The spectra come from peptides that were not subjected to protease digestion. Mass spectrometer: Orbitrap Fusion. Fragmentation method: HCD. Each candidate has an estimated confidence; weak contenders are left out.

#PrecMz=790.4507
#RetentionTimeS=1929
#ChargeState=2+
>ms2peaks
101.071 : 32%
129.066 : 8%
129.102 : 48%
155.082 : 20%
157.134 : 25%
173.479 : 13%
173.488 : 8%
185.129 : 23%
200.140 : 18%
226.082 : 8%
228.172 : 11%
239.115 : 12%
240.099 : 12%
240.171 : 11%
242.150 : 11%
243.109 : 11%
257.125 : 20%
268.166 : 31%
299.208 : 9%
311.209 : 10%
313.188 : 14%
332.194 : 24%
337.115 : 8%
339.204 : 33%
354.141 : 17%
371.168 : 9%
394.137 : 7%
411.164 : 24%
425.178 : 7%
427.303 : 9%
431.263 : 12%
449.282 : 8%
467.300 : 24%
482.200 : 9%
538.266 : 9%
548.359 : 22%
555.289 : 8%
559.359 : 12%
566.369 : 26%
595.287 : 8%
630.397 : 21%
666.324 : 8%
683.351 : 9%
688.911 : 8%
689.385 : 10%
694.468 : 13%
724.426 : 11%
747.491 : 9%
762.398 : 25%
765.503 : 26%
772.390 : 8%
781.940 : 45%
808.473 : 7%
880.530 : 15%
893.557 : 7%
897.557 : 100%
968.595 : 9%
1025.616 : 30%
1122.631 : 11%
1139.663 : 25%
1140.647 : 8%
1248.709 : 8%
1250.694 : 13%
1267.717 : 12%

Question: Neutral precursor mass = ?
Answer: Mass (neutral) 1578.887 Da, computed as (m/z − 1.00728) × 2.

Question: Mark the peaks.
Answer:
- 101.07: imm(Q)
- 129.07: GA internal
- 155.08: PG internal
- 157.13: a2
- 185.13: b2
- 200.14: AK internal
- 228.17: KV internal
- 242.15: LQ internal
- 243.11: QN internal
- 257.13: QQ internal
- 268.17: PGI internal
- 299.21: AKV internal
- 313.19: b3
- 332.19: y3
- 339.20: APGI internal
- 371.17: QQN internal
- 427.30: AKVK internal
- 431.26: y4
- 449.28: y9^2
- 467.30: PGIAK internal
- 538.27: b5-NH3
- 555.29: b5
- 559.36: y5
- 566.37: PGIAKV internal
- 595.29: b6-NH3
- 630.40: y6
- 666.32: b7-NH3
- 683.35: b7
- 688.91: b14^2
- 724.43: b15^2
- 762.40: b8-H2O
- 781.94: p-NH3^2
- 880.53: y9-NH3
- 897.56: y9
- 968.60: y10
- 1025.62: y11
- 1122.63: y12-NH3
- 1139.66: y12
- 1248.71: b13
- 1250.69: y13-NH3
- 1267.72: y13

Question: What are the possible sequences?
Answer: ALQQNGAPGIAKVKAN
Confidence in the match: 0.99